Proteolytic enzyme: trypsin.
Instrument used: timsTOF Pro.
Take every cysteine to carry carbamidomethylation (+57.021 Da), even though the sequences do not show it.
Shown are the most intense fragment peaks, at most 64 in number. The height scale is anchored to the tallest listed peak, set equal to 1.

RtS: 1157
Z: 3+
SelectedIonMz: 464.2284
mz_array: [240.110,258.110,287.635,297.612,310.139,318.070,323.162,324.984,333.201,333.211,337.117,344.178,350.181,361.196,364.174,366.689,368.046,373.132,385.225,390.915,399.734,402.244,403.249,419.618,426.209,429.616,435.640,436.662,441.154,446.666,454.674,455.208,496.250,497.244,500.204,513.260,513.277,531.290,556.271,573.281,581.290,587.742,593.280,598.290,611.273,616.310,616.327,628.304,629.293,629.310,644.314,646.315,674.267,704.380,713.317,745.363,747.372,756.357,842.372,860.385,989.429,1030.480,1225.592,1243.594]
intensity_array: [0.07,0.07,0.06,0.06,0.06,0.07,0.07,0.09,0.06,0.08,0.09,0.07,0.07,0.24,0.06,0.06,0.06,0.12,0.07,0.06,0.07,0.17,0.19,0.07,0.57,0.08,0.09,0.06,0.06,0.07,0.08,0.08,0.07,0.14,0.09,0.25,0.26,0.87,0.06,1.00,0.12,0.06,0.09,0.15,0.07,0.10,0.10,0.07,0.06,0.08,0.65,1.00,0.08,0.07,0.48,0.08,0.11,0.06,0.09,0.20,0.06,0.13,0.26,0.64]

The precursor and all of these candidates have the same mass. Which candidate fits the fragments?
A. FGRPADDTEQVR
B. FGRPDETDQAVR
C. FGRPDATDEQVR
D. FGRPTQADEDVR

Selected: C, FGRPDATDEQVR.

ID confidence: near certain
Fragment assignments:
* 402.244 = y3
* 531.290 = y4
* 646.315 = y5
* 747.372 = y6
* 1030.480 = y9
* 1243.594 = y11
* 361.196 = b3
* 573.281 = b5
* 644.314 = b6
* 745.363 = b7
* 860.385 = b8
* 989.429 = b9
* 385.225 = y3-NH3
* 513.277 = y4-H2O
* 628.304 = y5-H2O
* 629.293 = y5-NH3
* 1225.592 = y11-H2O
* 344.178 = b3-NH3
* 364.174 = b7-H2O++
* 842.372 = b8-H2O
* 333.201 = a3
* 258.110 = internal EQ
* 373.132 = internal DEQ
* 426.209 = internal GRPD